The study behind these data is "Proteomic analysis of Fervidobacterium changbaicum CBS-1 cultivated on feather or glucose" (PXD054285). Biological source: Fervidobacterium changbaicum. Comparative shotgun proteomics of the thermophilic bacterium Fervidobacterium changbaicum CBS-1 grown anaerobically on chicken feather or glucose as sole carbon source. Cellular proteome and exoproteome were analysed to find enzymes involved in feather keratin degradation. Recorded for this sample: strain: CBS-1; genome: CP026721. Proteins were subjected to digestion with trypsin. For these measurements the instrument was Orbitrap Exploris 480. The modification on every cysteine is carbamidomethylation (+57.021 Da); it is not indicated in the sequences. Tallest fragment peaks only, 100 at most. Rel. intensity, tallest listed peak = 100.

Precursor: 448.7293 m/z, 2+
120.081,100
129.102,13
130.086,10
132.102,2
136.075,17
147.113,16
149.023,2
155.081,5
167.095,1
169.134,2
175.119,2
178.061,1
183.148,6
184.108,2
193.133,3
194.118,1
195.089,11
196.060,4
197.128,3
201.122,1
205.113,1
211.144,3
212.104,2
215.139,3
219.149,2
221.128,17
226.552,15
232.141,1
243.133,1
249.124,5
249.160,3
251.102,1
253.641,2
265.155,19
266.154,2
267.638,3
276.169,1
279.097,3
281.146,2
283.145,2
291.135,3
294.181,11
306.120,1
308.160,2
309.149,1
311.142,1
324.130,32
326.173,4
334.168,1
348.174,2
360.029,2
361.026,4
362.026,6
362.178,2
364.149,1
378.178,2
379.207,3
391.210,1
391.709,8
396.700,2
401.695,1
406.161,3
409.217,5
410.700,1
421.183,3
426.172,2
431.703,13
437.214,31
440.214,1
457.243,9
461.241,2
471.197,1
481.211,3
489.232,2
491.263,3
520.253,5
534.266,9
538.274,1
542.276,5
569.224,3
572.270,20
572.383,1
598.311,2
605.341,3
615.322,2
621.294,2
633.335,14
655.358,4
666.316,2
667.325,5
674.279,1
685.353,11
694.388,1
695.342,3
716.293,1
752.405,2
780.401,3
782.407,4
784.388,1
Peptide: NPLDYFK (99%)
PTMs: none; Chemical formula: C43H61N9O12; Precursor mass error: +0.1 ppm; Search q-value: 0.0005; Protein match: Bifunctional UDP-sugar hydrolase/5'-nucleotidase (CBS1_01430, A0ABX5QQ00); Position in protein: 306-312; Species: Fervidobacterium changbaicum; Neutral mass: 895.444 Da; Order taken from the database: none
Annotated peaks: y1 147.11, y2 294.18, y3 457.24, y4 572.27, y5 685.35, y6 782.41, y6^2+ 391.71, b2 212.10, b4 440.21, y1-H2O 129.10, y1-NH3 130.09, y2-H2O 276.17, b3-NH3 308.16, a2 184.11, int PLD 326.17, int PLDY 489.23, immonium F 120.08, immonium Y 136.08